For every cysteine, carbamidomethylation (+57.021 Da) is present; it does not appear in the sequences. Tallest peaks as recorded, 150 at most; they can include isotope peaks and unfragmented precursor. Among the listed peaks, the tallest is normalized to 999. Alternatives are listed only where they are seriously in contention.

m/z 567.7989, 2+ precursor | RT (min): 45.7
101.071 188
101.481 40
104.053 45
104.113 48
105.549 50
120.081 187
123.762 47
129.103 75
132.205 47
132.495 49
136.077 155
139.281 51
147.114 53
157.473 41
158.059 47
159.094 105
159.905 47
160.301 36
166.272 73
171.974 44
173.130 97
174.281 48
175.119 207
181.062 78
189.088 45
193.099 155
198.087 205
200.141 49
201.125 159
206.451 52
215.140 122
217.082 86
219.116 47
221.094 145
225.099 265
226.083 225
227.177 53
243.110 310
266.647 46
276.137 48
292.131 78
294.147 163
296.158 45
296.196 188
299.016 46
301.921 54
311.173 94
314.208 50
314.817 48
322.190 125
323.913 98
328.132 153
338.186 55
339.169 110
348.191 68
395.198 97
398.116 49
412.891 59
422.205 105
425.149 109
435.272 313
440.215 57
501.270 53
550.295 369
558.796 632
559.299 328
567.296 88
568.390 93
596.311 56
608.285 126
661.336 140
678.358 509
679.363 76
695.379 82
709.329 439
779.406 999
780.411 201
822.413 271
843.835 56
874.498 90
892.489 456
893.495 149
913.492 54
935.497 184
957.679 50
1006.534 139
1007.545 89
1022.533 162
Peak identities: y1 +R at 175.12, y2 +F at 322.19, y3 +L at 435.27, y4 +D at 550.30, y5 +Q at 678.36, y6 +T at 779.41, y7 +L at 892.49, y8 +N at 1006.53, b2 +QN at 243.11, y4-H2O^2 at 266.65, y5-NH3 at 661.34, b2-H2O at 225.10, b2-NH3 at 226.08, b3-H2O at 338.19, b3-NH3 at 339.17, b4-NH3 at 440.22, a1 at 101.07, prec-H2O^2 at 558.80, internal LT at 215.14, imm(F) at 120.08, prec-H2O^2 iso1 at 559.30, y5 iso1 at 679.36, y6 iso1 at 780.41, y7 iso1 at 893.50, y8 iso1 at 1007.55
Potential peptides:
- QNLTQDLFR	99%
PTMs: none; Elemental formula: C49H79N15O16; Theoretical neutral mass: 1133.5829 Da; Precursor error: +0.3 ppm; Observed mass: 1133.583 Da; Residues the ladder does not order: none

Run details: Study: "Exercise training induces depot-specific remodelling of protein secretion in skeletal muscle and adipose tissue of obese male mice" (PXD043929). This one is from Mus musculus. Conditions of this sample: material: visceral (epididymal) adipose tissue explant secretome; treatment: exercise training; health: obese; medium: EX-CELL 325 PF CHO serum-free medium. The proteins were cleaved with trypsin.